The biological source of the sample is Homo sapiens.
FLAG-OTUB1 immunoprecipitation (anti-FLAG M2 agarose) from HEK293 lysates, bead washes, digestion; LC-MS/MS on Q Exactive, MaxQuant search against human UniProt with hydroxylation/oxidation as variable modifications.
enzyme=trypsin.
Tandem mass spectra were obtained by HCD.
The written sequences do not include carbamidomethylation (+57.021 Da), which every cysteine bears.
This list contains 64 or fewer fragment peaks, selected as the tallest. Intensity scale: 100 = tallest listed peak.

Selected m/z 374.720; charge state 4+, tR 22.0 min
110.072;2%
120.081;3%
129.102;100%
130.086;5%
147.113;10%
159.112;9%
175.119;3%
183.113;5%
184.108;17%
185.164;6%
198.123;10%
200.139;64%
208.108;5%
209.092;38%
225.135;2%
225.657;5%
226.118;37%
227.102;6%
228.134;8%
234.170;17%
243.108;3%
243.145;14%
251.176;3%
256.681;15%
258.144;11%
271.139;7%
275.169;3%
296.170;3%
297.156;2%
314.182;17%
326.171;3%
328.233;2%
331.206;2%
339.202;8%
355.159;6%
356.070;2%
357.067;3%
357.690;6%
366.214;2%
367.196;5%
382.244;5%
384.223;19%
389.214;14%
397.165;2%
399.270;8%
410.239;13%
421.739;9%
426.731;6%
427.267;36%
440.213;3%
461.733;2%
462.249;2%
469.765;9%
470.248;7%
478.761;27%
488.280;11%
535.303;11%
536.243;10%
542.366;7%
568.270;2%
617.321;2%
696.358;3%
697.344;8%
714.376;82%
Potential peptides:
#1 AKNILNKPEVNQK (prob. 99%)
Mods: none; Formula: C65H114N20O20; Calculated monoisotopic mass: 1494.8518 Da; Protein match: Kinesin-like protein KIF11 (KIF11, P52732); Protein positions: 356-368; Protein's organism: Homo sapiens; Measured neutral mass: 1494.851 Da
Ion assignments: 129.102: y1-H2O | 130.086: y1-NH3 | 147.113: y1 | 183.113: b2-NH3 | 200.139: b2 | 209.092: internal PE-H2O | 227.102: internal PE | 228.134: internal NI | 243.108: internal NQ | 243.145: internal KN | 258.144: y2-NH3 | 275.169: y2 | 296.170: b3-H2O | 297.156: b3-NH3 | 314.182: b3 | 326.171: internal PEV | 357.690: y6 2+ | 389.214: y3 | 399.270: a4 | 410.239: b4-NH3 | 421.739: y7 2+ | 427.267: b4 | 440.213: internal PEVN | 470.248: y8-NH3 2+ | 478.761: y8 2+ | 488.280: y4 | 535.303: y9 2+ | 568.270: internal PEVNQ | 617.321: y5 | 697.344: y6-NH3 | 714.376: y6